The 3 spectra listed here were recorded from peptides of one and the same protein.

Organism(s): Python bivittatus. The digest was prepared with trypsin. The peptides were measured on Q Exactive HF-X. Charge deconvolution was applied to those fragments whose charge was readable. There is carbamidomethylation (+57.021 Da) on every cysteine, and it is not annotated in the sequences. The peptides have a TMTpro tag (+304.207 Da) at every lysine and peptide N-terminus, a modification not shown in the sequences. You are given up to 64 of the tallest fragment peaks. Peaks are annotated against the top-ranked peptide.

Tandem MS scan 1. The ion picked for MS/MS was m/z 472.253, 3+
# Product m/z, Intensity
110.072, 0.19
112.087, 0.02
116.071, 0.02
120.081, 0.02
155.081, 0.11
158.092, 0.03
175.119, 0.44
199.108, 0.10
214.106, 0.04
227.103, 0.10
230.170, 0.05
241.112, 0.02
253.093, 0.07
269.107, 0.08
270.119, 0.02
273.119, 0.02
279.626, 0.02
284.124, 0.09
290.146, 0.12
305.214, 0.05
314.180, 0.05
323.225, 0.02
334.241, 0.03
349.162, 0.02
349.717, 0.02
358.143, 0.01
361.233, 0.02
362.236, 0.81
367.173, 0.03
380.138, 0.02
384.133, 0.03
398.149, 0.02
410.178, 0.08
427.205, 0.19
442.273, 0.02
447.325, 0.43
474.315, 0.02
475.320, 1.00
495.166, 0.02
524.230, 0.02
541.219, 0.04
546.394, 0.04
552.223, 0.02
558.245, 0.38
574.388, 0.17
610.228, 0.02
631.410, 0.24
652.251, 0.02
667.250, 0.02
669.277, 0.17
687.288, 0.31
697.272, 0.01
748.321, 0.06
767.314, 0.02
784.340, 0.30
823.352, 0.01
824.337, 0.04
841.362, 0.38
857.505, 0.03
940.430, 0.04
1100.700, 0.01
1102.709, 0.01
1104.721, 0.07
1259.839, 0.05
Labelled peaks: 175.119 (y1 +R); 290.146 (y2 +D); 427.205 (y3 +H); 214.106 (y3²⁺); 558.245 (y4 +M); 279.626 (y4²⁺); 687.288 (y5 +E); 784.340 (y6 +P); 841.362 (y7 +G); 940.430 (y8 +V); 362.236 (b1 +G); 475.320 (b2 +I); 574.388 (b3 +V); 631.410 (b4 +G); 857.505 (b6 +PE); 158.092 (y1-NH3); 273.119 (y2-NH3); 410.178 (y3-NH3); 541.219 (y4-NH3); 669.277 (y5-H2O); 767.314 (y6-NH3); 823.352 (y7-H2O); 824.337 (y7-NH3); 334.241 (a1); 447.325 (a2); 546.394 (a3); 155.081 (internal-GP); 199.108 (internal-PE-CO); 227.103 (internal-PE); 241.112 (internal-MH-CO); 253.093 (internal-HD); 269.107 (internal-MH); 284.124 (internal-GPE); 358.143 (internal-PEM); 380.138 (internal-EMH-H2O); 384.133 (internal-MHD); 398.149 (internal-EMH); 610.228 (internal-PEMHD); 110.072 (imm H); 112.087 (imm R-NH3); 305.214 (whole tag)
Proposed peptide: GIVGPEMHDR
ID confidence: 0.99

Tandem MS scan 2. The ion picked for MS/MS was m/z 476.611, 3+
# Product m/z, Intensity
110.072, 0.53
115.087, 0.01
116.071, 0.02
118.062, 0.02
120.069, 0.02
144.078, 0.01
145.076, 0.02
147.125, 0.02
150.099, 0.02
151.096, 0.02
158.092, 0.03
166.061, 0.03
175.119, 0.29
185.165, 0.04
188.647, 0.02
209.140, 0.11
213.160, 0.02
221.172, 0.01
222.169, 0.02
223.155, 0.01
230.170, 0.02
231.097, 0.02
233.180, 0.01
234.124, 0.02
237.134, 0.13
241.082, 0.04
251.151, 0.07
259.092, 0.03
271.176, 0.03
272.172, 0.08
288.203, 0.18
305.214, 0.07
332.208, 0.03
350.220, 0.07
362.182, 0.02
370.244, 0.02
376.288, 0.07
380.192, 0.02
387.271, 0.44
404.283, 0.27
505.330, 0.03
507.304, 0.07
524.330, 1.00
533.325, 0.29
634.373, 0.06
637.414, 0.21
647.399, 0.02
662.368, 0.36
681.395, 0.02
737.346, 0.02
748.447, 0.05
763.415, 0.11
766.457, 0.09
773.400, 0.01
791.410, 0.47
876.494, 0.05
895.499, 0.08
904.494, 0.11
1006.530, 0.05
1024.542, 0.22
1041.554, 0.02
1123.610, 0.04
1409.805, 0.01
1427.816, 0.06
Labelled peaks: 175.119 (y1 +R); 288.203 (y2 +I); 387.271 (y3 +V); 524.330 (y4 +H); 637.414 (y5 +I); 766.457 (y6 +E); 895.499 (y7 +E); 1024.542 (y8 +E); 404.283 (b1 +V); 533.325 (b2 +E); 662.368 (b3 +E); 791.410 (b4 +E); 904.494 (b5 +I); 1041.554 (b6 +H); 158.092 (y1-NH3); 271.176 (y2-NH3); 370.244 (y3-NH3); 507.304 (y4-NH3); 748.447 (y6-H2O); 1006.530 (y8-H2O); 773.400 (b4-H2O); 376.288 (a1); 505.330 (a2); 634.373 (a3); 763.415 (a4); 876.494 (a5); 1427.816 (parent); 185.165 (internal-VI-CO); 209.140 (internal-HV-CO); 213.160 (internal-VI); 223.155 (internal-IH-CO); 231.097 (internal-EE-CO); 237.134 (internal-HV); 241.082 (internal-EE-H2O); 251.151 (internal-IH); 259.092 (internal-EE); 350.220 (internal-IHV); 362.182 (internal-EIH-H2O); 380.192 (internal-EIH); 110.072 (imm H); 305.214 (whole tag)
Proposed peptide: VEEEIHVIR
ID confidence: 0.99

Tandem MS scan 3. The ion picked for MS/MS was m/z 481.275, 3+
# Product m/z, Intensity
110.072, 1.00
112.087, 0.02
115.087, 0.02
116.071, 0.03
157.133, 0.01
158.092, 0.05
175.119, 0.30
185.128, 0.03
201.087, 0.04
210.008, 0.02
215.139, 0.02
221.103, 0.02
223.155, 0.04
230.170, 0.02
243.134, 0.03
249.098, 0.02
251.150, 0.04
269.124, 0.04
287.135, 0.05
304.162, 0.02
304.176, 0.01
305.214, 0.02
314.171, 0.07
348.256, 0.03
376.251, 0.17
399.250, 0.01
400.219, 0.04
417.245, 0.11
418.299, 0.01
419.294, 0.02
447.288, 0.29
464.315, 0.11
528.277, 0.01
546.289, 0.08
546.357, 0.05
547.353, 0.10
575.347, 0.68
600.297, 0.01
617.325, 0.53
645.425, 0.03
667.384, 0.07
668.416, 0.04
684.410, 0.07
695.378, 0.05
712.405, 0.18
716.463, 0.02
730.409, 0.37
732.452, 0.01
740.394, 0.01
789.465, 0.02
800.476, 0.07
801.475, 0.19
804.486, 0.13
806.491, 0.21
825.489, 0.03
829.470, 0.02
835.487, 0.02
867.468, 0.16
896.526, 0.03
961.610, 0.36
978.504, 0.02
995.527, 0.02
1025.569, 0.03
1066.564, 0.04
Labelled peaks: 175.119 (y1 +R); 304.162 (y2 +E); 417.245 (y3 +I); 546.289 (y4 +E); 617.325 (y5 +A); 730.409 (y6 +L); 867.468 (y7 +H); 995.527 (y8 +Q); 1066.564 (y9 +A); 376.251 (b1 +A); 447.288 (b2 +A); 575.347 (b3 +Q); 712.405 (b4 +H); 825.489 (b5 +L); 896.526 (b6 +A); 1025.569 (b7 +E); 158.092 (y1-NH3); 287.135 (y2-NH3); 400.219 (y3-NH3); 528.277 (y4-H2O); 600.297 (y5-NH3); 978.504 (y8-NH3); 695.378 (b4-NH3); 348.256 (a1); 419.294 (a2); 547.353 (a3); 684.410 (a4); 157.133 (internal-LA-CO); 185.128 (internal-LA); 201.087 (internal-AE); 215.139 (internal-EI-CO); 223.155 (internal-HL-CO); 243.134 (internal-EI); 251.150 (internal-HL); 314.171 (internal-LAE); 110.072 (imm H); 112.087 (imm R-NH3); 305.214 (whole tag)
Proposed peptide: AAQHLAEIER
ID confidence: 0.99

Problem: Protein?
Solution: Plectin isoform X1 (LOC103048428, A0A9F3QTW4).